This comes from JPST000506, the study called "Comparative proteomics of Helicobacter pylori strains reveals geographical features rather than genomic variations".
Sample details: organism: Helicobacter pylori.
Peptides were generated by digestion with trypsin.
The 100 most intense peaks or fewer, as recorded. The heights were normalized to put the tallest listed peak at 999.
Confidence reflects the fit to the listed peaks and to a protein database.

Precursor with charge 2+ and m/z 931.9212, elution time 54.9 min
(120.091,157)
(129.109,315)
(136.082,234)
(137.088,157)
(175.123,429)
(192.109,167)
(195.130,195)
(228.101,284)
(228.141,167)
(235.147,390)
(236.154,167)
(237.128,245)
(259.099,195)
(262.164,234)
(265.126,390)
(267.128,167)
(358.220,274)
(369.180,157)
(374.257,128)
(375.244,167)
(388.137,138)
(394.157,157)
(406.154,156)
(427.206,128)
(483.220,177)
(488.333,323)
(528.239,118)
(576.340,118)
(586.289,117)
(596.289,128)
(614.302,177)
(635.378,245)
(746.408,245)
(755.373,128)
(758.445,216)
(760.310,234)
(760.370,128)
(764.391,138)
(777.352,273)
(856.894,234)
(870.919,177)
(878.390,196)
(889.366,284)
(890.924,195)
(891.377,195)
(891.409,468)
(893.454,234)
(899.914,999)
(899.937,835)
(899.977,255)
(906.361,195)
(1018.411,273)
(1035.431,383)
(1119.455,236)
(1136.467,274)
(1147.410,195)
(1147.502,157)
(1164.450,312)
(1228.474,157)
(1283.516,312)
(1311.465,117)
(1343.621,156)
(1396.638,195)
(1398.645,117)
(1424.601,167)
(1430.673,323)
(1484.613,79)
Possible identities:
* RM(ox)ESSAYEEEFLLSR (confidence 0.99)
PTMs: oxidation on M2 | Molecular formula: C79H123N21O29S | Precursor error: -12.8 ppm | Intensity explained: 28% | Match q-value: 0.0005 | From protein: ATP-dependent Clp protease ATP-binding subunit ClpX (clpX, Q9ZJL8) | Protein positions: 70-84 | Taxon: Helicobacter pylori | Order not shown by the fragments: R1-E3, S5-E8, L13-S14
Annotated peaks: 129.109 a_1; 175.123 y_1; 358.220 y_3-NH3; 375.244 y_3; 488.333 y_4; 635.378 y_5; 746.408 y_6-H2O; 777.352 b_7-CH4SO; 893.454 y_7; 899.937 precursor-CH4SO++; 1035.431 b_9-CH4SO; 1228.474 b_10; 1343.621 y_11; 1430.673 y_12